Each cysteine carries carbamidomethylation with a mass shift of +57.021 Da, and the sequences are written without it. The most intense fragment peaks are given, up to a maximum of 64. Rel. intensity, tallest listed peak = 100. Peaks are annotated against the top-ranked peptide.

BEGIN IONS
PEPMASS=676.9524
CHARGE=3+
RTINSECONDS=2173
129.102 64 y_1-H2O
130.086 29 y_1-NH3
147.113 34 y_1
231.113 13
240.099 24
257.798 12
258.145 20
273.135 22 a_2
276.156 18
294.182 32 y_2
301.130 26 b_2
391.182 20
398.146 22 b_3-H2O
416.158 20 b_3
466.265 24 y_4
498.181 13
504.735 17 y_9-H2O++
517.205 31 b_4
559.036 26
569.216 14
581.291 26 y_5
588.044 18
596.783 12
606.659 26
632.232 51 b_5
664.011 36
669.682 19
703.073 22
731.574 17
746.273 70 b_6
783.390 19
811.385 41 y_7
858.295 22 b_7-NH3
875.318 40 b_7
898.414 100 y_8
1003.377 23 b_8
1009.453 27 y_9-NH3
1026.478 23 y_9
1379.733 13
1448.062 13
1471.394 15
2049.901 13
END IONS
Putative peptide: HYDTDNEQQSTEDTAFK, probability 99%
PTMs: none; Precursor error: +0.4 ppm; Matched intensity: 66%; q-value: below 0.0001; Protein: 26S proteasome non-ATPase regulatory subunit 2 (LOC113499000, A0A7E5W4C9); Species: Trichoplusia ni; Measured neutral mass: 2027.835 Da; Residues whose order the peaks leave open: H1-Y2, T11-E12, T14-A15

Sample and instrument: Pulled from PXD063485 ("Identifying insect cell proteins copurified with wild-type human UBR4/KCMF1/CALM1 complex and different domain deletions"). The origin of the sample is Trichoplusia ni. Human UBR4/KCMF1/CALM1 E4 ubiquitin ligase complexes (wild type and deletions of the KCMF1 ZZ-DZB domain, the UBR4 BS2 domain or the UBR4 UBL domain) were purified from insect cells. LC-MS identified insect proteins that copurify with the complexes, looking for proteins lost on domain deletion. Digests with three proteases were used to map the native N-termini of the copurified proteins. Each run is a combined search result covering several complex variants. The sample: strain: High Five cells; material: purified recombinant human UBR4/KCMF1/CALM1 complex with copurified insect proteins; extract: HisTrap affinity and size-exclusion purification. Enzyme used for proteolysis: trypsin. Acquisition: HCD on Orbitrap Exploris 480.